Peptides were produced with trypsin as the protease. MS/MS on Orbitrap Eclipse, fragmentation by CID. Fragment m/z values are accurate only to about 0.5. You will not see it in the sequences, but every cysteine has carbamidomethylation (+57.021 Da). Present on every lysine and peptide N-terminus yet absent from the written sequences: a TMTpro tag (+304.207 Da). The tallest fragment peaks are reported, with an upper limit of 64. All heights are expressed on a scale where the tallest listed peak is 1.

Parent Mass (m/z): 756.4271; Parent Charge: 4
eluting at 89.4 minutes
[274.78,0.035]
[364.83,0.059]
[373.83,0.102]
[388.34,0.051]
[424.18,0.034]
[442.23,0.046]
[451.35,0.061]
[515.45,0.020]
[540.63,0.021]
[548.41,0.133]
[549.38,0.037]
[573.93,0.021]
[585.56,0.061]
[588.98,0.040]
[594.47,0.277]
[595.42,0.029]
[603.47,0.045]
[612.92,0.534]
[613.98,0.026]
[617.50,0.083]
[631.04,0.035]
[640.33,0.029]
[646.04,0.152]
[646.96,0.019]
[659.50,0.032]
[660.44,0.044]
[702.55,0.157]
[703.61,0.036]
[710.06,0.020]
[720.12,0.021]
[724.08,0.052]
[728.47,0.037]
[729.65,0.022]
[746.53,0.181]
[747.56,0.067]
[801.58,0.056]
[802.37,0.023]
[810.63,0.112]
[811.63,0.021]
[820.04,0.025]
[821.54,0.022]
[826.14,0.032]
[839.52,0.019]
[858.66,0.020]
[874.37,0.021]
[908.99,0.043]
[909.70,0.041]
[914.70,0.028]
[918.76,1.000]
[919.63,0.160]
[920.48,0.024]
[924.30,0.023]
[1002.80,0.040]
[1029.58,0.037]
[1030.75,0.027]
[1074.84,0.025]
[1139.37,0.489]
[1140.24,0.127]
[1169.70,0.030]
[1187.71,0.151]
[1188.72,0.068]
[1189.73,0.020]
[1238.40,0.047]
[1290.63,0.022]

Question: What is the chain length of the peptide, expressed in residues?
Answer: 19 residues long.

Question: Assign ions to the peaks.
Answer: 451.35 -> y1 +K, 548.41 -> y2 +P, 274.78 -> y2(2+), 746.53 -> y4 +PT, 373.83 -> y4(2+), 1187.71 -> y9, 594.47 -> y9(2+), 810.63 -> y10(2+) +K, 924.30 -> y13(2+) +GGL, 1029.58 -> b5, 617.50 -> b7(2+) +FG, 1290.63 -> b8 +G, 646.04 -> b8(2+), 702.55 -> b9(2+) +L, 918.76 -> b10(2+) +K, 1002.80 -> b12(2+) +PA, 1074.84 -> b14(2+) +GS, 1139.37 -> b15(2+) +E, 1238.40 -> b17(2+) +PT, 728.47 -> y4-H2O, 1169.70 -> y9-H2O, 549.38 -> y2 isotope, 729.65 -> y4-H2O isotope, 747.56 -> y4 isotope, 1030.75 -> b5 isotope, 1188.72 -> y9 isotope

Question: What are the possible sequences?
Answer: WFYIDFGGLKPAGSEPTPK
Reliability: confident, 99%
Not ruled out: -

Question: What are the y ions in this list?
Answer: y1, y2, y4, y9, y10 and y13.

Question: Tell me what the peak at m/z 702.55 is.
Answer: m/z 702.55 is assigned as b9(2+), that is, the first 9 residues (WFYIDFGGL), charge 2+.

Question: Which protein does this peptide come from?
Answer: Electrogenic aspartate/glutamate antiporter SLC25A12, mitochondrial (SLC25A12, O75746), residues 604 to 622.

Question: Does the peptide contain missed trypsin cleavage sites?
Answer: No missed cleavages.